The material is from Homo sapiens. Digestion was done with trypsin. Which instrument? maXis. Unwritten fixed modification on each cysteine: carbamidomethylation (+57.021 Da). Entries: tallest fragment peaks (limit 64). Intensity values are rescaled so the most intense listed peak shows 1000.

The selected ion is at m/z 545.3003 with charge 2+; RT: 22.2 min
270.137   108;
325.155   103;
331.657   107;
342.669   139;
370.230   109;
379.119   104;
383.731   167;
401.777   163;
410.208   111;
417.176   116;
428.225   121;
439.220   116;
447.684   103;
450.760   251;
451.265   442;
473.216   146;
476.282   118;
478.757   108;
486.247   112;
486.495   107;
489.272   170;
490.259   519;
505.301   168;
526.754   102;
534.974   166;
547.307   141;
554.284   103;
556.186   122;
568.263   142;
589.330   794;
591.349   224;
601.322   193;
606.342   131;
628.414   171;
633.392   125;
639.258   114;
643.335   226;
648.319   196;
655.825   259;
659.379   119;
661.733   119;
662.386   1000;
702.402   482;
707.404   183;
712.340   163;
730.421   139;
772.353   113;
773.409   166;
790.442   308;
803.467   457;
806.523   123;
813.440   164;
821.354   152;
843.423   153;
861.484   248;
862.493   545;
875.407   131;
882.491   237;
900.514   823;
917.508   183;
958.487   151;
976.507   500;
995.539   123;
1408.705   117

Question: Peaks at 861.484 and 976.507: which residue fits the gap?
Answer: The match is aspartate (D): gap 115.023, residue mass 115.027.

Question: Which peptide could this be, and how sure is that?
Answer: LDAQASFLPK (prob. 0.99)

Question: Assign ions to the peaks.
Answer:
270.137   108 [none];
325.155   103 [none];
331.657   107 [none];
342.669   139 [none];
370.230   109 [none];
379.119   104 [none];
383.731   167 [none];
401.777   163 [none];
410.208   111 [none];
417.176   116 [none];
428.225   121 [none];
439.220   116 [none];
447.684   103 [none];
450.760   251 [none];
451.265   442 [none];
473.216   146 [none];
476.282   118 [none];
478.757   108 [none];
486.247   112 [none];
486.495   107 [none];
489.272   170 [none];
490.259   519 [none];
505.301   168 [none];
526.754   102 [none];
534.974   166 [none];
547.307   141 [none];
554.284   103 [none];
556.186   122 [none];
568.263   142 [none];
589.330   794 [none];
591.349   224 [y5];
601.322   193 [none];
606.342   131 [none];
628.414   171 [none];
633.392   125 [none];
639.258   114 [none];
643.335   226 [none];
648.319   196 [none];
655.825   259 [none];
659.379   119 [none];
661.733   119 [none];
662.386   1000 [y6];
702.402   482 [none];
707.404   183 [none];
712.340   163 [none];
730.421   139 [none];
772.353   113 [none];
773.409   166 [none];
790.442   308 [y7];
803.467   457 [none];
806.523   123 [none];
813.440   164 [none];
821.354   152 [none];
843.423   153 [none];
861.484   248 [y8];
862.493   545 [none];
875.407   131 [none];
882.491   237 [none];
900.514   823 [none];
917.508   183 [none];
958.487   151 [none];
976.507   500 [y9];
995.539   123 [none];
1408.705   117 [none]

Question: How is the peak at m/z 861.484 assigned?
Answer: At m/z 861.484: y8, corresponding to the last 8 residues (AQASFLPK), charge 1+.